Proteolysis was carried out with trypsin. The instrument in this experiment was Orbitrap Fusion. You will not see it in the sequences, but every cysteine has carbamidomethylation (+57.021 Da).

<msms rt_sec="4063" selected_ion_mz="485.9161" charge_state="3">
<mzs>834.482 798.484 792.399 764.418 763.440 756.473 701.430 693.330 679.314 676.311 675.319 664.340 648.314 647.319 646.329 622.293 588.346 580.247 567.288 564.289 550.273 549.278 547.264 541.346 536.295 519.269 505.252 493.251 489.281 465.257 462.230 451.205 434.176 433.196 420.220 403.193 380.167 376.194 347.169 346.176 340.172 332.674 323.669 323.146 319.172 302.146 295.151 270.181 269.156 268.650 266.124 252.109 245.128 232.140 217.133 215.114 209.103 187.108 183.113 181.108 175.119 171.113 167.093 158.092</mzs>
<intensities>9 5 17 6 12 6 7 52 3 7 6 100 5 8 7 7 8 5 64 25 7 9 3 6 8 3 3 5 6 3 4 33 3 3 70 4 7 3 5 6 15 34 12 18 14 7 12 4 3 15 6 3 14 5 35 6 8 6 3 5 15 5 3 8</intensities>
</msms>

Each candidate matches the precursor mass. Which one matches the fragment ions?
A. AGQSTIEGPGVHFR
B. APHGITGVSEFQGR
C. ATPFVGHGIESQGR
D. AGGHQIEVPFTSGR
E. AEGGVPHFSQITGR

Answer: D

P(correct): 99%
Fragment assignments:
- a3, 158.092
- y1, 175.119
- y2-NH3, 215.114
- PF-CO internal, 217.133
- y2, 232.140
- PF internal, 245.128
- GGH internal, 252.109
- HQ internal, 266.124
- a4, 295.151
- y3-NH3, 302.146
- y3, 319.172
- b4, 323.146
- y6-H2O 2+, 323.669
- y6 2+, 332.674
- PFT internal, 346.176
- b7 2+, 347.169
- GGHQ internal, 380.167
- y4-NH3, 403.193
- y4, 420.220
- b5-H2O, 433.196
- b5-NH3, 434.176
- b5, 451.205
- a6, 536.295
- b6-NH3, 547.264
- y5-H2O, 549.278
- b6, 564.289
- y5, 567.288
- y6-H2O, 646.329
- y6-NH3, 647.319
- y6, 664.340
- b7-H2O, 675.319
- b7-NH3, 676.311
- b7, 693.330
- b8, 792.399